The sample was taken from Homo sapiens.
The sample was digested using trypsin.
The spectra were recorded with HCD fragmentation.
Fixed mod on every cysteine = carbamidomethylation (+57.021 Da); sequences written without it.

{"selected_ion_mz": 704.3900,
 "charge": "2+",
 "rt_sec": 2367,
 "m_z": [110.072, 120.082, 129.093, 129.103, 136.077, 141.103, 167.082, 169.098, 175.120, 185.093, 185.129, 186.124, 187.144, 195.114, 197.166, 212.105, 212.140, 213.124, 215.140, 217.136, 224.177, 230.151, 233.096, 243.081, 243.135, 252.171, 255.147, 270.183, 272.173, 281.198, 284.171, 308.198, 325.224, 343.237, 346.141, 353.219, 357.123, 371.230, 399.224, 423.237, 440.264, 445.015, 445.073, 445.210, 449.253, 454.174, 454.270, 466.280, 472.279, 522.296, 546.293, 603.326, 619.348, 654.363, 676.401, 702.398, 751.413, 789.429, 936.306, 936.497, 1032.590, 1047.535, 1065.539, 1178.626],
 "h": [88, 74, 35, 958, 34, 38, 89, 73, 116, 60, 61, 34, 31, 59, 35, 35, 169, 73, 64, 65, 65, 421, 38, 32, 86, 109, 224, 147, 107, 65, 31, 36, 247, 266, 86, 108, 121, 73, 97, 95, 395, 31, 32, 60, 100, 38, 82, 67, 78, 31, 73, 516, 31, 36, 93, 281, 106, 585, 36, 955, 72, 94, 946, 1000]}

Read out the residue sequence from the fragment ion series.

With a charge of 2+, the precursor at m/z 704.3900 amounts to 1406.765 Da as a neutral molecule.

Beginning at water plus a proton (19.018), read the y ions from the C-terminus:
y1 175.120: +156.102 = R
y2 272.173: +97.053 = P
y4 440.264: +168.091 = a gap that fits A + P (order open)
y5 603.326: +163.062 = Y
y6 702.398: +99.072 = V
y7 789.429: +87.031 = S
y8 936.497: +147.068 = F
y9 1065.539: +129.042 = E
y10 1178.626: +113.087 = L/I
Intact peptide (MH+) less the final y ion: 229.15 = a gap that fits K + T (order open)

In the b series, reading runs from the N-terminus and begins at a proton (1.007):
b2 230.151: +229.144 = a gap that fits K + T (order open)
b3 343.237: +113.086 = L/I
b4 472.279: +129.042 = E
b5 619.348: +147.069 = F

Combined: (229.144 Da)LEFSVY(168.091 Da)PR. These steps give only the mass of each gap. Mass does not tell L from I, so L stands for either.

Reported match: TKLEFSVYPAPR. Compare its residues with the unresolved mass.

229.144: TK, 229.143 by calculation
168.091: PA, 168.090 by calculation
The whole peptide comes to 1406.756 Da, against 1406.765 measured.

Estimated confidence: 99%
Ions assigned: 1178.626 is y10, 936.497 is y8, 1065.539 is y9, 789.429 is y7, 603.326 is y5, 230.151 is b2, 440.264 is y4, 702.398 is y6, 343.237 is b3, 325.224 is b3-18, 255.147 is y2-17, 212.140 is b2-18, 175.120 is y1, 353.219 is int. KLE-18, 272.173 is y2, 423.237 is y4-17, 243.135 is int. LE, 454.270 is b4-18, 472.279 is b4, 120.082 is imm. F, 213.124 is b2-17, 371.230 is int. KLE, 169.098 is int. PA, 215.140 is int. LE-28, 141.103 is int. PA-28, 136.077 is imm. Y, 619.348 is b5